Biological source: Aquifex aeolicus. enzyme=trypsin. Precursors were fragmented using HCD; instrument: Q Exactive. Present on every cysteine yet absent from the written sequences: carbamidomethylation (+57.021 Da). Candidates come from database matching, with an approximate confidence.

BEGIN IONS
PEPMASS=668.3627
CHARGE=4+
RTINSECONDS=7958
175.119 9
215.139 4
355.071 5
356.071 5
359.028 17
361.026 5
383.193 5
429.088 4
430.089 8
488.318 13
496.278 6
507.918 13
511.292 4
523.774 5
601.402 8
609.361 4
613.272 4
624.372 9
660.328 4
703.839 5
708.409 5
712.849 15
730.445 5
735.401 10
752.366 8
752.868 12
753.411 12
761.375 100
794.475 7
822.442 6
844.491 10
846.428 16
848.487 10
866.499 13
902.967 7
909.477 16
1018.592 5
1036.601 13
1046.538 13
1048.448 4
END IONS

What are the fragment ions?
175.119 y1; 488.318 y4; 708.409 y6; 822.442 y7; 909.477 y8; 1046.538 y9; 523.774 y9++; 712.849 y13++; 761.375 y14++; 507.918 y14+++; 846.428 y16++; 902.967 y17++; 753.411 b7; 866.499 b8; 1036.601 b10; 660.328 y12-H2O++; 703.839 y13-H2O++; 752.366 y14-H2O++; 752.868 y14-NH3++; 735.401 b7-H2O; 848.487 b8-H2O; 1018.592 b10-H2O; 215.139 a2; 383.193 PGDL internal; 496.278 PGDLL internal; 609.361 PGDLLL internal; 613.272 PSSGFH internal

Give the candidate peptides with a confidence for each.
EIKPGDLLLGLPSSGFHSNGYSLIR
Est. probability: 0.99

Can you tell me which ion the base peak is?
Assignment for m/z 761.375: y14++, i.e. the last 14 residues (PSSGFHSNGYSLIR), charge 2+.

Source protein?
Phosphoribosylformylglycinamidine cyclo-ligase (purM, O66968), residues 165 to 189.

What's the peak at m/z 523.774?
The annotation at m/z 523.774 is y9++, which stands for the last 9 residues (HSNGYSLIR), charge 2+.

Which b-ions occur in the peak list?
b7, b8 and b10.